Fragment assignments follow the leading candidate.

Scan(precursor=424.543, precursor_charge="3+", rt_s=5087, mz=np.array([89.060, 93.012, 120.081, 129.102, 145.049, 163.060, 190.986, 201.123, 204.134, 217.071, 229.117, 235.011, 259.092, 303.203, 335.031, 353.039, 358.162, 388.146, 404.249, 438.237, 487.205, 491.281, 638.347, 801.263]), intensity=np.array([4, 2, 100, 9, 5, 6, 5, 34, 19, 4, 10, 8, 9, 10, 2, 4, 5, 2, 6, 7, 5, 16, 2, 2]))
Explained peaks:
120.081,immonium F
129.102,y(1)-H2O
201.123,a(2)
204.134,y(2)
229.117,b(2)
259.092,internal EE
303.203,y(3)
358.162,b(3)
404.249,y(4)
487.205,b(4)
491.281,y(5)
638.347,y(6)
Suggested sequence: DLEEFFSTVGK (high)
Modified residues: none; Backbone bonds with an ion: 8 of 10; Taxon: Mus musculus; Observed mass: 1270.607 Da; Order not shown by the fragments: D1-L2, G10-K11

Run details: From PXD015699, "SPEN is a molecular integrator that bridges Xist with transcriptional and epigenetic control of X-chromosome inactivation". Origin (species): Mus musculus. Recorded for this sample: material: nuclear extract; extract: GFP-trap immunoprecipitate. Digestion protease: trypsin. Acquisition details: instrument Q Exactive HF-X, fragmentation HCD.